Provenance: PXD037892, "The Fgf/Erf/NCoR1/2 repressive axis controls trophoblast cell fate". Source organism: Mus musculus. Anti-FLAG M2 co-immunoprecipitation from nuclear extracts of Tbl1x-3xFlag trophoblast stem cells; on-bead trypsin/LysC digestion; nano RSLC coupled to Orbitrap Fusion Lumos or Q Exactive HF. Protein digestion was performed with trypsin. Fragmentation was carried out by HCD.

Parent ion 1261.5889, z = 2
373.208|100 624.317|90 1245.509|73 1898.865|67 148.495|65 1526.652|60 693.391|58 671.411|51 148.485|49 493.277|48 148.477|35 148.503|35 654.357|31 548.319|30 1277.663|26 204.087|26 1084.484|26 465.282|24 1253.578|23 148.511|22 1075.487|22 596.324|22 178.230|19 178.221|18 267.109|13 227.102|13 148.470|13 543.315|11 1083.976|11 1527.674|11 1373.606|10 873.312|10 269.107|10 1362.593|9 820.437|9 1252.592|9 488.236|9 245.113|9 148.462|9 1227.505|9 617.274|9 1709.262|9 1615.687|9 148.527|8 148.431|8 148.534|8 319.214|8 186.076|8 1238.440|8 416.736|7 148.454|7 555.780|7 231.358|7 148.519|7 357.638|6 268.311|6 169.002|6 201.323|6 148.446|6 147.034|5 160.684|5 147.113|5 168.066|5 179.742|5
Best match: ILEHMPVSNQKPDTDEAEDPEK - 99%
PTMs: none; Chemical formula: C106H168N28O41S; Precursor mass error: -0.4 ppm; Bond coverage: 10 of 21; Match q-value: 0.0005; Source protein: Probable ATP-dependent RNA helicase DDX23 (Ddx23, D3Z0M9); Location: 565-586; Protein's organism: Mus musculus; Precursor neutral mass: 2521.163 Da; Residues the ladder does not order: I1-E3, P6-V7, S8-Q10, P12-A17, P20-E21
Peak identities: 147.113: y1 | 373.208: y3 | 465.282: a4 | 488.236: y4 | 493.277: b4 | 596.324: a5 | 617.274: y5 | 624.317: b5 | 654.357: internal-PVSNQK | 820.437: b7 | 1075.487: b19^2 | 1083.976: y19^2 | 1084.484: y19^2 13C | 1227.505: y11-H2O | 1245.509: y11 | 1252.592: prec-H2O^2 | 1277.663: b11 | 1373.606: y12 | 1898.865: y17